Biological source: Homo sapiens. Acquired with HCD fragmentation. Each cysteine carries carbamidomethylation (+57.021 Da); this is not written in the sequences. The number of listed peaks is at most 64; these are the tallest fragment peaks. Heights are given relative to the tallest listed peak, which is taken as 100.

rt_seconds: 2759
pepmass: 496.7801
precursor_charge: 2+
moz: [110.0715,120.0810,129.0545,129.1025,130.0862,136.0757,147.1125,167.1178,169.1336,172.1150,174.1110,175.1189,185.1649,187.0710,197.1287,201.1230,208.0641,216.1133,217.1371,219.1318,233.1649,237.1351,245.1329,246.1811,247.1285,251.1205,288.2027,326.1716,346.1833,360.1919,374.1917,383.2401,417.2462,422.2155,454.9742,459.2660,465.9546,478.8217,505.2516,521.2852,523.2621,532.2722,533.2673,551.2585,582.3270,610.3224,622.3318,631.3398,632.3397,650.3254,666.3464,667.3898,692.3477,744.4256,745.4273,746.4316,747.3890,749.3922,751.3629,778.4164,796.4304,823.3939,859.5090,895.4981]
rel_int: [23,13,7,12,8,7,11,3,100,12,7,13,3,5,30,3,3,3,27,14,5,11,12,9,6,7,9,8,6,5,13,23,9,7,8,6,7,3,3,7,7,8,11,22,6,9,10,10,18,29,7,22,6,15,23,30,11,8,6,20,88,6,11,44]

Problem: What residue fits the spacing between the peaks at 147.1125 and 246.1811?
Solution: The interval measures 99.0686 and matches valine (V), residue mass 99.0684.

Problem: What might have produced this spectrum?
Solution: PVEGNIHVK [99%]

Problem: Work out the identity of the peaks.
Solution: y1 = 147.1125, y2 = 246.1811, y3 = 383.2401, y6 = 667.3898, y7 = 796.4304, y8 = 895.4981, b2 = 197.1287, b3 = 326.1716, b6 = 610.3224, b7++ = 374.1917, y1-H2O = 129.1025, y1-NH3 = 130.0862, y7-H2O = 778.4164, a2 = 169.1336, a6 = 582.3270, internal EG = 187.0710, internal HV = 237.1351, internal GNIH = 422.2155, immonium H = 110.0715

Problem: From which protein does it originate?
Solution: Gastrin-releasing peptide receptor (GRPR, P30550), residues 245 to 253.

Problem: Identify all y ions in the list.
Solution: y1, y2, y3, y6, y7 and y8.